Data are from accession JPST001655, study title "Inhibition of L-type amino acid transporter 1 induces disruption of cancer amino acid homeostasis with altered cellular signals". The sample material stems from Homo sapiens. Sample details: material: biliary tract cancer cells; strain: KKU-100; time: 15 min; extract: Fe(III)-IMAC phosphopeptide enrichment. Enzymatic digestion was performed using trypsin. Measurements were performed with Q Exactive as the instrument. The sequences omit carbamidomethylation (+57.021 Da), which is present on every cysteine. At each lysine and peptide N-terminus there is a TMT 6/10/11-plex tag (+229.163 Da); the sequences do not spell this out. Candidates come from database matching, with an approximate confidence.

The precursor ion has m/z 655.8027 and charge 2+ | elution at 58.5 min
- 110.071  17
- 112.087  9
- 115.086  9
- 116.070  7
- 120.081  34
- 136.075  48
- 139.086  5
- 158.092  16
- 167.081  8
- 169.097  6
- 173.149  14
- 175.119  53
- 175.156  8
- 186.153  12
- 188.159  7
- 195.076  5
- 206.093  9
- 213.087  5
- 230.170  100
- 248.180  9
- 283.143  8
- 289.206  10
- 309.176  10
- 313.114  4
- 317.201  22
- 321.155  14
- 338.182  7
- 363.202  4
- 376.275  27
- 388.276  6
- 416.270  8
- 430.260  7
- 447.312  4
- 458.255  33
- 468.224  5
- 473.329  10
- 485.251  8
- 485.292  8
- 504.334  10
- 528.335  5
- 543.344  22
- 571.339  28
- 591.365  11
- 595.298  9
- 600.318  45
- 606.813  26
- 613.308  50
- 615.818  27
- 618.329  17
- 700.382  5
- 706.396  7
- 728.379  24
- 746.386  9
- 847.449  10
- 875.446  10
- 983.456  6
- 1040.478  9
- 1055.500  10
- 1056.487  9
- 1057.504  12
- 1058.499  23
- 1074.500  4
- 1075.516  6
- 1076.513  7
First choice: SVS(ph)DQFYR
P(correct): 99%
Close rivals: none
PTMs: phosphorylation on S3; Molecular formula: C52[13C]4H85N13[15N]O20P; Calculated mass: 1309.5907 Da; Mass error: +0.1 ppm; Share of listed intensity explained: 52%; Cleavages seen: 6 of 7; Protein: Eukaryotic translation initiation factor 5 (EIF5, P55010); Residues: 8-15; Order not shown by the fragments: S3-D4
Explained peaks: 175.12 y1; 338.18 y2; 485.25 y3; 613.31 y4; 317.20 b1; 416.27 b2; 158.09 y1-NH3; 321.16 y2-NH3; 468.22 y3-NH3; 595.30 y4-H2O; 485.29 b3-H3PO4; 600.32 b4-H3PO4; 728.38 b5-H3PO4; 875.45 b6-H3PO4; 289.21 a1; 388.28 a2; 606.81 precursor-H3PO4 2+; 112.09 immonium R-NH3; 120.08 immonium F; 136.08 immonium Y; 230.17 intact tag